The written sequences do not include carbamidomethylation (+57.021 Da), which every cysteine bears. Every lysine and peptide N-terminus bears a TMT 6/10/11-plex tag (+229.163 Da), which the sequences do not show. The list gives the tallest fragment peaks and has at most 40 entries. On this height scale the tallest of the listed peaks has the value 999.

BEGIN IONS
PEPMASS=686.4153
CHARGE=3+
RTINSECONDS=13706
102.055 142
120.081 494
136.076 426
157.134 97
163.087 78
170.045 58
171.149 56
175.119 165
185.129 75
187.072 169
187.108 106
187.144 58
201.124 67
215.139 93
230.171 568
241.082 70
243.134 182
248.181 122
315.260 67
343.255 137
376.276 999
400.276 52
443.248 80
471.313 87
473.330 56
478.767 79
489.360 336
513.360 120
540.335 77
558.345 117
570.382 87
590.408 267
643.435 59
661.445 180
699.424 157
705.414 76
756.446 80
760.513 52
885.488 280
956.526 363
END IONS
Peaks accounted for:
ion	m/z
y1	376.276
y2	489.360
y3	590.408
y4	661.445
y5	760.513
b1	343.255
b2	400.276
b3	513.360
b4	570.382
b5	699.424
b6	756.446
b7	885.488
b8	956.526
y4-H2O	643.435
a1	315.260
AL-CO internal	157.134
AL internal	185.129
GE internal	187.072
TL-CO internal	187.144
TL internal	215.139
LE internal	243.134
Imm-E	102.055
tag ion	230.171
Suggested sequence: LGLGEGEALEVVATLK - 0.99
Calculated mass: 2056.2186 Da; Share of listed intensity explained: 68%; Cleavages seen: 13 of 15; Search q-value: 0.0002; Residues whose order the peaks leave open: L9-V11

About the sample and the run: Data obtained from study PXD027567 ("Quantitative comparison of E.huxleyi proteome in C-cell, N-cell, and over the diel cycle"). The sample was taken from Emiliania huxleyi. The proteins were cleaved with trypsin. Run on Q Exactive HF, fragmented with HCD.